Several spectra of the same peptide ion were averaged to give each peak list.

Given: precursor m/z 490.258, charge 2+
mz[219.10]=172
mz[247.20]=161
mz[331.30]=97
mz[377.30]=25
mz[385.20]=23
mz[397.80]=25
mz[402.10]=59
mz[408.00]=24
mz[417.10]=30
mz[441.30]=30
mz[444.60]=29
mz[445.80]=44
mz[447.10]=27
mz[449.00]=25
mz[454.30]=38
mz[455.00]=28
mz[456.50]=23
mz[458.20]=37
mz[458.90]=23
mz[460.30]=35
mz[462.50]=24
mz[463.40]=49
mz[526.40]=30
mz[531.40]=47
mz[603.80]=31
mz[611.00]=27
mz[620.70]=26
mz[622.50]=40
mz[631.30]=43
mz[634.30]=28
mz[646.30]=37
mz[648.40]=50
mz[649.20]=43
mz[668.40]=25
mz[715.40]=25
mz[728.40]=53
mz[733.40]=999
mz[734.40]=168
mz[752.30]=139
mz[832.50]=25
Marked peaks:
ion	m/z
y7	733.40
a2	219.10
y7 13C	734.40
b2	247.20
y3	331.30
b7-H2O	728.40
y5	531.40
b6-H2O	631.30
y6	646.30
y8	832.50
y7-H2O	715.40
Hits:
1. FVSDSIPSK (99%)
Mods: none
Elemental formula: C44H70N10O15
Calculated mass: 978.5022 Da
Intensity explained: 64%
Bonds covered: 5 of 8
Taxon: Schizosaccharomyces pombe
Order not fixed by the main ion series: S5-I6, P7-K9

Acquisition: Sample organism: Schizosaccharomyces pombe. Fragmentation | CID. Expect fragment mass errors of up to 0.5 m/z.